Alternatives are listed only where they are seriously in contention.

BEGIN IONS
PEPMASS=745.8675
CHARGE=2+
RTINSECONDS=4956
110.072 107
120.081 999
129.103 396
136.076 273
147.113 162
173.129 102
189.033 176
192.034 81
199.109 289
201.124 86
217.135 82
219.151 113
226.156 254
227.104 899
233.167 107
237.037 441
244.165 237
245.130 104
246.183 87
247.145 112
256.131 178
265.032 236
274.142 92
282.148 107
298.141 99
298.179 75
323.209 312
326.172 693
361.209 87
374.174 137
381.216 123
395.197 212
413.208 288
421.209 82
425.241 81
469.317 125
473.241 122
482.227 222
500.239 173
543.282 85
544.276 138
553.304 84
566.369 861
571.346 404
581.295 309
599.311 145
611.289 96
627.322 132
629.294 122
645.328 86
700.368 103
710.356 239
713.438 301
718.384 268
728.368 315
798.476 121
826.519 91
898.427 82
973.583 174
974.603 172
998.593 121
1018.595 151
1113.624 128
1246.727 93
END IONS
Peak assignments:
| m/z | ion |
|---|---|
| 147.113 | y1 |
| 246.183 | y2 |
| 361.209 | y3 |
| 571.346 | y5 |
| 798.476 | y7 |
| 998.593 | y9 |
| 1113.624 | y10 |
| 265.032 | b2 |
| 129.103 | y1-H2O |
| 237.037 | a2 |
Interpretation: DC[Methylthio]LDSLNLPIDVK (confidence 90%)
Modified residues: methylthio (MMTS) blocking on C2 | Formula: C63H107N15O22S2 | Calculated monoisotopic mass: 1489.7157 Da | Mass error: +3.2 ppm | Intensity explained: 16% | From protein: Intermembrane lipid transfer protein VPS13 (VPS13, Q07878) | Organism: Saccharomyces cerevisiae | Order not fixed by the main ion series: D1-C2, S5-L6, N7-L8, P9-I10

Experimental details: Organism(s): Saccharomyces cerevisiae. Percoll-gradient purified mitochondria from YPGlyA-grown cells, guanidine lysis, acetone precipitation, tryptic digestion; Evosep One with Orbitrap Exploris 480, DDA positive mode; searches include phosphoadenosine (HKSTY) and phosphorylation variable modifications. Enzyme: trypsin.